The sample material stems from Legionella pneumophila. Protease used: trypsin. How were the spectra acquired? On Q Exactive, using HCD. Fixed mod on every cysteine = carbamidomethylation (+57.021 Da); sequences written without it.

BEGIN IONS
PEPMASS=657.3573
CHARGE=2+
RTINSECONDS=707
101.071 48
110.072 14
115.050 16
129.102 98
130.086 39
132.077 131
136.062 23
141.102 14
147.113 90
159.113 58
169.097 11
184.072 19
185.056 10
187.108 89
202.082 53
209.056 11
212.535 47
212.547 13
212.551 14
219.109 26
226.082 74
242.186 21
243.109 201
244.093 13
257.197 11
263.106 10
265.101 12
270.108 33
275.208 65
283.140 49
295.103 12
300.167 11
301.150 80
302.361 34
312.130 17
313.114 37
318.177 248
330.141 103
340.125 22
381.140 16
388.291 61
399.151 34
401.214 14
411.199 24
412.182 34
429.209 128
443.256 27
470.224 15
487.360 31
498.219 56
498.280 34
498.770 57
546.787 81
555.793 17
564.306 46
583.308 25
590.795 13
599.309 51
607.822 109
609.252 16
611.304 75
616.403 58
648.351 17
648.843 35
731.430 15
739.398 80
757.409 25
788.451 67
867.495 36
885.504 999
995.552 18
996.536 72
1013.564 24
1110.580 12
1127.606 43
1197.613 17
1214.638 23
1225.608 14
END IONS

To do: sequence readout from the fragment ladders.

From precursor m/z 657.3573 and charge 2+, the neutral mass comes to 1312.700 Da.

y ions: C-terminus first, starting mass water plus a proton (19.018):
y1 147.113: +128.095 = K
y2 275.208: +128.095 = K
y3 388.291: +113.083 = L/I
y4 487.360: +99.069 = V
y5 616.403: +129.043 = E
y6 731.430: +115.027 = D
y7 788.451: +57.021 = G
y8 885.504: +97.053 = P
y9 1013.564: +128.060 = Q
y10 1127.606: +114.042 = N
y11 1214.638: +87.032 = S
From the last y ion up to MH+: 99.07 = V

b-ion series, N-terminus onward, starting at 1.007 (a proton):
b2 187.108: +186.101 = a gap that fits S + V (order open)
b3 301.150: +114.042 = N
b4 429.209: +128.059 = Q

Peptide match VSNQPGDEVLKK; calc. mass 1312.699 Da. Telling L from I takes more than these masses.

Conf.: 99%
Peak annotations:
147.113: y1
275.208: y2
388.291: y3
487.360: y4
616.403: y5
731.430: y6
788.451: y7
885.504: y8
443.256: y8^2
1013.564: y9
1127.606: y10
564.306: y10^2
1214.638: y11
607.822: y11^2
187.108: b2
301.150: b3
429.209: b4
129.102: y1-H2O
130.086: y1-NH3
257.197: y2-H2O
867.495: y8-H2O
995.552: y9-H2O
996.536: y9-NH3
498.280: y9-H2O^2
498.770: y9-NH3^2
1110.580: y10-NH3
555.793: y10-NH3^2
1197.613: y11-NH3
599.309: y11-NH3^2
169.097: b2-H2O
283.140: b3-H2O
411.199: b4-H2O
412.182: b4-NH3
159.113: a2
401.214: a4
648.351: precursor-H2O^2
648.843: precursor-NH3^2
184.072: internal SN-H2O
202.082: internal SN
242.186: internal LK
243.109: internal NQ
270.108: internal PGD
312.130: internal SNQ-H2O
330.141: internal SNQ
399.151: internal PGDE
498.219: internal PGDEV
611.304: internal PGDEVL
101.071: imm. Q